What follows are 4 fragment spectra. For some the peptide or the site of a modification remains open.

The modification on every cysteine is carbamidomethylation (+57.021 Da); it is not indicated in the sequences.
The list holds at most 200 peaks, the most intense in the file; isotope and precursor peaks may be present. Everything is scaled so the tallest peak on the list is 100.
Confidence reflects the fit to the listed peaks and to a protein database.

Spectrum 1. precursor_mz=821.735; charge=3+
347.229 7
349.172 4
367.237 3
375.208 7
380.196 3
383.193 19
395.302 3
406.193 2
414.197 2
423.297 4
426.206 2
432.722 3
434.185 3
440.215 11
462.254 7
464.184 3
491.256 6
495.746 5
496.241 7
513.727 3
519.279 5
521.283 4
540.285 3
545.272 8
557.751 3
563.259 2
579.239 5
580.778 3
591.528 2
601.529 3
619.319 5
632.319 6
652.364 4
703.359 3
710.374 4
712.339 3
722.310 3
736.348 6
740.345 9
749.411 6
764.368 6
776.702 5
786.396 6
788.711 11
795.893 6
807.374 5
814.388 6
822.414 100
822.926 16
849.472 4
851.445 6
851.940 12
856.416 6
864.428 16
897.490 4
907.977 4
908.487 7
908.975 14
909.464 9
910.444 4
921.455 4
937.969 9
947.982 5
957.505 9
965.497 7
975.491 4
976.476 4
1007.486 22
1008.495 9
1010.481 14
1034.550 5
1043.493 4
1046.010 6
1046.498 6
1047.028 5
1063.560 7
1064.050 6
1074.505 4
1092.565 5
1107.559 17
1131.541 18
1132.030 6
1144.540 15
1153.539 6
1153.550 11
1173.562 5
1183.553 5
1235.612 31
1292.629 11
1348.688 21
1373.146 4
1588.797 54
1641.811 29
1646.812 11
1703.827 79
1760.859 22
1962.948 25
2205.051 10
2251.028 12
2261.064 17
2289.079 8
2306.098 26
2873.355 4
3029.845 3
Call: unassigned

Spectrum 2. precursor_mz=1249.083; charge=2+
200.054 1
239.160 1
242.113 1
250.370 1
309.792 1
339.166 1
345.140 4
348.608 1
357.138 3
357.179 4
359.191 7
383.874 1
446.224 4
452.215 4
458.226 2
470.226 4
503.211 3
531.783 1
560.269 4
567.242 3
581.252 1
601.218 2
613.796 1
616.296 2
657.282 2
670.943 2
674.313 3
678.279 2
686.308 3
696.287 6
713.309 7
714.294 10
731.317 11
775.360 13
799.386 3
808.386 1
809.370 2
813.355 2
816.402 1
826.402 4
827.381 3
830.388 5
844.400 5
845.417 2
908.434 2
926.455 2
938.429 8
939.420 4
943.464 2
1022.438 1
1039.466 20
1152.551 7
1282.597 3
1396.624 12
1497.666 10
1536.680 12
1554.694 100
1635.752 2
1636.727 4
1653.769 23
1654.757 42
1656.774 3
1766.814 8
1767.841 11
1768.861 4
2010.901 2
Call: LN[Deamidated]GTTNEIVGTDEITYTNNSPDK (strong); alternatively LNGTTN[Deamidated]EIVGTDEITYTNNSPDK (very weak)
Same sequence; the site is what is uncertain.
Labelled peaks, taking the likeliest candidate: 339.166 int. NEI-18, 345.140 int. TNE, 357.179 int. NEI, 359.191 y3, 446.224 y4, 458.226 int. TNEI, 470.226 b5-18, 560.269 y5, 657.282 y6-17, 674.313 y6, 713.309 b7-18, 714.294 b7-17, 731.317 b7, 775.360 y7, 826.402 b8-18, 827.381 y15^2, 844.400 b8, 926.455 b9-17, 938.429 y8, 943.464 b9, 1022.438 y9-17, 1039.466 y9, 1152.551 y10, 1396.624 y12, 1497.666 y13, 1536.680 y14-18, 1554.694 y14, 1635.752 y15-18, 1636.727 y15-17, 1653.769 y15, 1766.814 y16

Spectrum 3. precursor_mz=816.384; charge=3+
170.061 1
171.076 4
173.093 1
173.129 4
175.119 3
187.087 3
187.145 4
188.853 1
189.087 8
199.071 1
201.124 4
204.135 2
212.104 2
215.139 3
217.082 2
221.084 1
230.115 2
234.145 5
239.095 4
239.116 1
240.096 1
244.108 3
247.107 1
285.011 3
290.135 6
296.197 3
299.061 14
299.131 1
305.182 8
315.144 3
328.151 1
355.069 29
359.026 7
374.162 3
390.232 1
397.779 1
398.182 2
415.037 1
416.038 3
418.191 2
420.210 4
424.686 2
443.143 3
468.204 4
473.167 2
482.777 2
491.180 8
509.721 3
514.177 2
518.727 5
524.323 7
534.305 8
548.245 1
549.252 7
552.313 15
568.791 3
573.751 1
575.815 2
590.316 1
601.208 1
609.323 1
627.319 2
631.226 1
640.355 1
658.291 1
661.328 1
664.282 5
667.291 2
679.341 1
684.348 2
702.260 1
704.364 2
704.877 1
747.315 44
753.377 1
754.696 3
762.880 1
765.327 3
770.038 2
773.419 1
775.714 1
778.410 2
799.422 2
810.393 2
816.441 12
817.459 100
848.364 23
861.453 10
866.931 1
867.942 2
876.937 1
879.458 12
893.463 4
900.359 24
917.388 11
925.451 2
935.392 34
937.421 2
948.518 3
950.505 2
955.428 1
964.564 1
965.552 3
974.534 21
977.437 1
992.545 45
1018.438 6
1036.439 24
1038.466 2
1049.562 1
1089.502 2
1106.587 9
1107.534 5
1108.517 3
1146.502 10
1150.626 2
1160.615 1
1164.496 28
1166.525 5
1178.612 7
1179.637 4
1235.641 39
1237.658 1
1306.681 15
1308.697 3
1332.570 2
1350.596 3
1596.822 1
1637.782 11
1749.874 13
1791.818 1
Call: not identified

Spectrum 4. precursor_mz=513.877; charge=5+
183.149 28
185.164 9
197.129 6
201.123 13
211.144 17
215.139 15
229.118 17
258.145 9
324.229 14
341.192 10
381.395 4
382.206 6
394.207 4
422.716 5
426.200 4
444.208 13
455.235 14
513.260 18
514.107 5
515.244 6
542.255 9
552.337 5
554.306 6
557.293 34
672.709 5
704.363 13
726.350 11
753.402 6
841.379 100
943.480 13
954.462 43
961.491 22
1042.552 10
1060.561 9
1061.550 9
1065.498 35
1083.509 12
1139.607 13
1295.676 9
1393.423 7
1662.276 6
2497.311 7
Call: KGEELFTGVVPILVELDGDVNGHK (very strong)
Labelled peaks: 183.149 int. PI-28, 197.129 int. VP, 201.123 int. VE-28, 211.144 int. PI, 229.118 int. VE, 258.145 int. TGV, 324.229 int. PIL, 341.192 y3, 394.207 b7-18^2, 422.716 b8-18^2, 426.200 b4-18, 444.208 b4, 455.235 y4, 542.255 y10^2, 552.337 int. PILVE, 554.306 y5, 557.293 b5, 704.363 b6, 726.350 y7, 753.402 y14^2, 841.379 y8, 943.480 b9-18, 954.462 y9, 961.491 b9, 1042.552 b10-18, 1060.561 b10, 1065.498 y10-18, 1083.509 y10, 1139.607 b11-18

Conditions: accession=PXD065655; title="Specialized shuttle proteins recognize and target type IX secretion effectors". The material is from Flavobacterium johnsoniae. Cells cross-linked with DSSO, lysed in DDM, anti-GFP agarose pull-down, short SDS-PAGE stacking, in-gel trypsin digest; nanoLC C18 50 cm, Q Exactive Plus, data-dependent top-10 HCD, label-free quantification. The protein sample was treated with trypsin for digestion. Recorded on Q Exactive Plus. Processing: isotope clusters collapsed and converted to charge 1; other peaks left as measured.